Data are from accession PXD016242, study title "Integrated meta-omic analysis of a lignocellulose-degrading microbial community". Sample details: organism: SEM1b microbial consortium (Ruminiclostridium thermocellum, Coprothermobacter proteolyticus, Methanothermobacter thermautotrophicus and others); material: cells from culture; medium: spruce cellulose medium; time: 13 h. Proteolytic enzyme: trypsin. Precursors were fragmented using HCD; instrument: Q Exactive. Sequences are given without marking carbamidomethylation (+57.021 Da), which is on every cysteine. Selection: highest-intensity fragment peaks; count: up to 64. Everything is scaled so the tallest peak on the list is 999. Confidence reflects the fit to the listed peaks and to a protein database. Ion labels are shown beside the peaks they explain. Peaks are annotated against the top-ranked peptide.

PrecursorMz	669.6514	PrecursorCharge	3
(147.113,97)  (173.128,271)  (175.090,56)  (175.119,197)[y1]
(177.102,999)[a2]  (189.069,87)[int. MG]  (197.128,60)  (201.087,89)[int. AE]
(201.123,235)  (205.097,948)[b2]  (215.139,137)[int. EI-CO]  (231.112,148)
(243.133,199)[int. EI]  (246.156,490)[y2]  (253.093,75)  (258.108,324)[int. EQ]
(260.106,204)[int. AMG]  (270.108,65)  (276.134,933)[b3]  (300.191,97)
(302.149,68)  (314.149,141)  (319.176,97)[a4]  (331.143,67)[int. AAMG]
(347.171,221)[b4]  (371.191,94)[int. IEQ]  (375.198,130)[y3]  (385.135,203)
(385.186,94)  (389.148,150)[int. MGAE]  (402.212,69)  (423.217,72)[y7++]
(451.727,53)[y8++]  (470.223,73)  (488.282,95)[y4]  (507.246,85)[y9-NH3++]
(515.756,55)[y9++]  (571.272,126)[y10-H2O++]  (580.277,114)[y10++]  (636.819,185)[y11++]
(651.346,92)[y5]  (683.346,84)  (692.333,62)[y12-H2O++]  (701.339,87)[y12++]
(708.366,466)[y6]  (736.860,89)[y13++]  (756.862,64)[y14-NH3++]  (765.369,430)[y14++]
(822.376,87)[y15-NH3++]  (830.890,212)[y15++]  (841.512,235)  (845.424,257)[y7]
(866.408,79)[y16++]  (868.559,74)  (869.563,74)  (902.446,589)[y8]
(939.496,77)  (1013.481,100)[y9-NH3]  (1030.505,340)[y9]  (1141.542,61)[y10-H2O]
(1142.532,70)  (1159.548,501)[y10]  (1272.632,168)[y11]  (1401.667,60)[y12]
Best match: GFAAMGAEIEQGHGYIEAR (0.99)
Mods: none | Elemental formula: C87H131N25O28S | From protein: UDP-N-acetylglucosamine 1-carboxyvinyltransferase (murA, A3DIN6) | Protein's organism: Acetivibrio thermocellus | Residues whose order the peaks leave open: G1-F2